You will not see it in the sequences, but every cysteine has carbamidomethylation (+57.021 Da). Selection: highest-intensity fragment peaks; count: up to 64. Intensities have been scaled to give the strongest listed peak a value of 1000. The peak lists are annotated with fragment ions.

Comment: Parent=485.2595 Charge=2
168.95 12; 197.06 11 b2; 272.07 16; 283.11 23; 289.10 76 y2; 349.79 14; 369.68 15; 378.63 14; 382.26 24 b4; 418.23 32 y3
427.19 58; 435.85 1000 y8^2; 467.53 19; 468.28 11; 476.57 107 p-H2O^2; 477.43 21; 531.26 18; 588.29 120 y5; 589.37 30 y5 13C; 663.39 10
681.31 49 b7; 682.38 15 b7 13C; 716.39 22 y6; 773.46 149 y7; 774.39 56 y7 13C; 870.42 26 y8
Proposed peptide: VPGQGLENR (99%)
PTMs: none
Elemental formula: C40H68N14O14
Bond coverage: 6 of 8
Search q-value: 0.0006
Protein match: Protein capicua homolog (CIC, Q96RK0)
Taxon: Homo sapiens
Precursor neutral mass: 968.504 Da
Stretches of unproven order: G5-L6, N8-R9

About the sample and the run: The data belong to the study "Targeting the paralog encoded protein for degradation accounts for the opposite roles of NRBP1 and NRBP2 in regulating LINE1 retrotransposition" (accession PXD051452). The origin of the sample is Homo sapiens. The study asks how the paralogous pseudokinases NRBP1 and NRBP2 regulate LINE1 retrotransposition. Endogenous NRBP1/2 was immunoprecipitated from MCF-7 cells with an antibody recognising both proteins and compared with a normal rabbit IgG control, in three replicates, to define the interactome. Recorded for this sample: strain: MCF-7; material: cells; extract: immunoprecipitate, in-gel trypsin digest. Proteins were subjected to digestion with trypsin. Fragment masses are of low resolution, good to about 0.5 m/z.